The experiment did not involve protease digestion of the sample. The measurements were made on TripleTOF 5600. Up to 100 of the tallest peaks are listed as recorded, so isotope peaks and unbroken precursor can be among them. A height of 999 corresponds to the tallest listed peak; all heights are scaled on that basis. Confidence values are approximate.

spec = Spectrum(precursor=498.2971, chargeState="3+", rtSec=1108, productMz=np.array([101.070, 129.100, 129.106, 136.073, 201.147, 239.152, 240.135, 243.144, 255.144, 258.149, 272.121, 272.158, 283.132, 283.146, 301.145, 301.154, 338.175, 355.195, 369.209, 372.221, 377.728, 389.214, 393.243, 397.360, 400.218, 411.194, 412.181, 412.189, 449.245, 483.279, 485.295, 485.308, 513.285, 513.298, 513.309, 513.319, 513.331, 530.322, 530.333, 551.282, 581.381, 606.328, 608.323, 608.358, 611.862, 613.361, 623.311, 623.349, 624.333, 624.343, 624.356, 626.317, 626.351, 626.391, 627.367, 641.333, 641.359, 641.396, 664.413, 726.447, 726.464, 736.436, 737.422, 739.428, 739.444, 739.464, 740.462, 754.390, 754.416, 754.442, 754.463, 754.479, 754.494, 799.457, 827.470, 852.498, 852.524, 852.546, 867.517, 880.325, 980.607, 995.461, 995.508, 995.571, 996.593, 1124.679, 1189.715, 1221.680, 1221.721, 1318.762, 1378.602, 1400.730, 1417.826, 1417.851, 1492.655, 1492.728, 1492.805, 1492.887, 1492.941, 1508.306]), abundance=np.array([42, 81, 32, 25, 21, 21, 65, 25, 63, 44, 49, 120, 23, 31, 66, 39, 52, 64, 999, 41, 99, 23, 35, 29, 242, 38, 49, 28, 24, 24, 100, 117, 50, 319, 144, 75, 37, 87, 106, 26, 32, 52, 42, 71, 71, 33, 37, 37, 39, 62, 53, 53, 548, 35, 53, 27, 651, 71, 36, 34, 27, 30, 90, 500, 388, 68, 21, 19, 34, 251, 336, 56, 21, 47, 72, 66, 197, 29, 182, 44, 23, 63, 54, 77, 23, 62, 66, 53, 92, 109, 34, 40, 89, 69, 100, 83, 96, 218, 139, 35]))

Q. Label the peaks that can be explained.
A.
- 101.070: imm. Q
- 240.135: int(EK-H2O)
- 258.149: int(EK)
- 272.121: int(GDV)
- 272.158: y3
- 283.146: b3-H2O
- 301.154: b3
- 355.195: int(EKP)
- 369.209: y4
- 372.221: a4
- 377.728: b7(2+)
- 400.218: b4
- 485.308: a5
- 513.298: b5
- 608.323: y6-H2O
- 613.361: a6
- 623.349: b6-H2O
- 624.333: b6-NH3
- 626.351: y6
- 641.359: b6
- 726.447: a7
- 736.436: b7-H2O
- 737.422: b7-NH3
- 739.428: y7
- 754.442: b7
- 852.524: y8
- 867.517: b8
- 980.607: y9
- 996.593: b9
- 1124.679: b10
- 1221.721: b11
- 1318.762: b12
- 1417.851: b13
- 1492.887: p

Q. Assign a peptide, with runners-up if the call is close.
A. KGDVIQIIEKPPVG
Confidence in the match: almost certain

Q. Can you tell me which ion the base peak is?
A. The peak at m/z 369.209 comes from y4, that is, the last 4 residues (PPVG), charge 1+.